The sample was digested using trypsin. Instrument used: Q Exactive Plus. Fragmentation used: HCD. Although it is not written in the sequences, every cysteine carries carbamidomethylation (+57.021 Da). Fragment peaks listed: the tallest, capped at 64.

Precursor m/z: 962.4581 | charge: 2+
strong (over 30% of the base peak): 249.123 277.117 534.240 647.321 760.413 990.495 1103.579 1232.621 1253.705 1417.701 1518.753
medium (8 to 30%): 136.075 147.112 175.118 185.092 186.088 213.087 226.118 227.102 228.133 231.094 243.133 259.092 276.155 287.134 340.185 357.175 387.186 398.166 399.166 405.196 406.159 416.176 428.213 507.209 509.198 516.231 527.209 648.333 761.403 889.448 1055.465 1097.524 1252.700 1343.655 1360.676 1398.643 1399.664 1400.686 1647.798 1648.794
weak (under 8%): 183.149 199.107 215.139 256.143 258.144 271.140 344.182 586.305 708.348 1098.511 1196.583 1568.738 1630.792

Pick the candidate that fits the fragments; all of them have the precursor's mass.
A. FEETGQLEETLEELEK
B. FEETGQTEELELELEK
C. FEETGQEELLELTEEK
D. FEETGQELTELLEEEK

Candidate D.

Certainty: confident
Fragment matches:
147.112  y1 +K
276.155  y2 +E
405.196  y3 +E
534.240  y4 +E
647.321  y5 +L
760.413  y6 +L
889.448  y7 +E
990.495  y8 +T
1103.579  y9 +L
1232.621  y10 +E
1360.676  y11 +Q
1417.701  y12 +G
1518.753  y13 +T
1647.798  y14 +E
277.117  b2 +FE
406.159  b3 +E
507.209  b4 +T
258.144  y2-H2O
387.186  y3-H2O
516.231  y4-H2O
1343.655  y11-NH3
1400.686  y12-NH3
249.123  a2
186.088  int. GQ
213.087  int. ET-H2O
215.139  int. LT
231.094  int. ET
243.133  int. EL
259.092  int. EE
287.134  int. TGQ
344.182  int. ELT
416.176  int. ETGQ
428.213  int. GQEL
1648.794  y14 13C